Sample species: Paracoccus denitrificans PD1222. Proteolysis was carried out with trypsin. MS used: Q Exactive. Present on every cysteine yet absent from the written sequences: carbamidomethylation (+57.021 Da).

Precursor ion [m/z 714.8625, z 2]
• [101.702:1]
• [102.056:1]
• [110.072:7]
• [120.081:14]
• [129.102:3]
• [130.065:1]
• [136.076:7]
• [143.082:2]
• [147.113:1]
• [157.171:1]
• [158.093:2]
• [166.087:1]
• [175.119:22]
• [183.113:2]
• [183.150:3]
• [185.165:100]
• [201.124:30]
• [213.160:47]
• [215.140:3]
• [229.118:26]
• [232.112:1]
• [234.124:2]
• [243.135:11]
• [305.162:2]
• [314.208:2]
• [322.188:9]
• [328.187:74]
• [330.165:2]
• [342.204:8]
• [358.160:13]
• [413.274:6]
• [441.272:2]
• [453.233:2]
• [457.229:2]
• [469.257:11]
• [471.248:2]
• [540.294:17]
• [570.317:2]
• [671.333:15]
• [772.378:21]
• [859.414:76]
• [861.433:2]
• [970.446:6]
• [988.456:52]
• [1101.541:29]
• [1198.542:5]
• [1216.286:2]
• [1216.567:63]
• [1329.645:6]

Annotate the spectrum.
175.119 [y1 +R], 322.188 [y2 +F], 469.257 [y3 +F], 540.294 [y4 +A], 671.333 [y5 +M], 772.378 [y6 +T], 859.414 [y7 +S], 988.456 [y8 +E], 1101.541 [y9 +L], 1216.567 [y10 +D], 1329.645 [y11 +L], 213.160 [b2 +VL], 328.187 [b3 +D], 441.272 [b4 +L], 570.317 [b5 +E], 158.093 [y1-NH3], 305.162 [y2-NH3], 970.446 [y8-H2O], 185.165 [a2], 413.274 [a4], 201.124 [int(LD-CO)], 215.140 [int(LE-CO)], 229.118 [int(LD)], 243.135 [int(LE)], 330.165 [int(LES)], 342.204 [int(LDL)], 358.160 [int(DLE)], 471.248 [int(LDLE)], 102.056 [imm(E)], 120.081 [imm(F)]

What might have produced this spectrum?
VLDLESTMAFFR
Confidence: high

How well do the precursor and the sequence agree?
The computed m/z is 714.8632; the error is therefore -1.0 ppm.